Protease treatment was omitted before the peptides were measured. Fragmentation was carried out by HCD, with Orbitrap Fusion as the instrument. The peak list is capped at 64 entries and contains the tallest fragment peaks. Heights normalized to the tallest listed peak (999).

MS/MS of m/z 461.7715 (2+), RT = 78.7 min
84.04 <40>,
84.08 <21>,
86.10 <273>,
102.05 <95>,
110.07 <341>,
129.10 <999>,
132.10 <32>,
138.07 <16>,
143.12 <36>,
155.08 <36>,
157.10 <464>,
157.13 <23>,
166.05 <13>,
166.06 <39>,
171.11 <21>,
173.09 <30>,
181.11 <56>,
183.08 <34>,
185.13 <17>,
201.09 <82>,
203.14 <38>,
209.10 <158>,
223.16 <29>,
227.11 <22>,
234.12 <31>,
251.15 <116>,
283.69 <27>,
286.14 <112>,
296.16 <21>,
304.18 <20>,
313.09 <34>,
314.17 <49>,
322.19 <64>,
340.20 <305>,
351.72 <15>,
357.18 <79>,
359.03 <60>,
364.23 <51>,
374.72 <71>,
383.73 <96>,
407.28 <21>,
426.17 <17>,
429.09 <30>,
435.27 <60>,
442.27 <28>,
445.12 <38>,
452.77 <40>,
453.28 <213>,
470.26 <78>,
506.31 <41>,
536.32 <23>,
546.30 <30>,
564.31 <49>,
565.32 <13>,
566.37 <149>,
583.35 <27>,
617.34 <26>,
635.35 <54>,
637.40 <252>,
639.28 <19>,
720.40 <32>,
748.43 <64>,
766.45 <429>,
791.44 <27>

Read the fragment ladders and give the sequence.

The uncharged mass of the precursor at m/z 461.7715 (2+) is 921.528 Da.

In the y series, reading runs from the C-terminus and begins at water plus a proton (19.018):
y1 132.10: +113.08 = L/I
y2 203.14: +71.04 = A
y3 340.20: +137.06 = H
y4 453.28: +113.08 = L/I
y5 566.37: +113.09 = L/I
y6 637.40: +71.03 = A
y7 766.45: +129.05 = E
From: last y ion; to: whole peptide (MH+); difference: 156.09 = tentatively R, or G + V, order unknown

For the b series, read from the N-terminus and start from a proton (1.007):
b ion 157.10: +156.09 = tentatively R, or G + V, order unknown
b ion 286.14: +129.04 = E
b ion 357.18: +71.04 = A
b ion 470.26: +113.08 = L/I
b ion 583.35: +113.09 = L/I
b ion 720.40: +137.05 = H
b ion 791.44: +71.04 = A
MH+ minus water minus the last b ion: 113.09 = L/I

Combined: [156.09 Da]EALLHAL. These steps give only the mass of each gap. Read L as L or I.

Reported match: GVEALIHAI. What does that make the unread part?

Gap 156.09 -> GV (156.090)
Whole peptide: calculated 921.528 Da, measured 921.528.

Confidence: almost certain
Peaks accounted for:
  84.04 immonium E-H2O
  86.10 immonium L/I
  102.05 immonium E
  110.07 immonium H
  129.10 a2
  132.10 y1
  157.10 b2
  173.09 int. EA-CO
  181.11 int. HA-CO
  183.08 int. EA-H2O
  185.13 y2-H2O
  201.09 int. EA
  203.14 y2
  209.10 int. HA
  223.16 int. IH-CO
  251.15 int. IH
  283.69 y5++
  286.14 b3
  296.16 int. EAL-H2O
  314.17 int. EAL
  322.19 y3-H2O
  340.20 y3
  357.18 b4
  364.23 int. LIH
  374.72 y7-H2O++
  383.73 y7++
  435.27 y4-H2O
  442.27 a5
  452.77 precursor-H2O++
  453.28 y4
  470.26 b5
  566.37 y5
  583.35 b6
  637.40 y6
  720.40 b7
  748.43 y7-H2O
  766.45 y7
  791.44 b8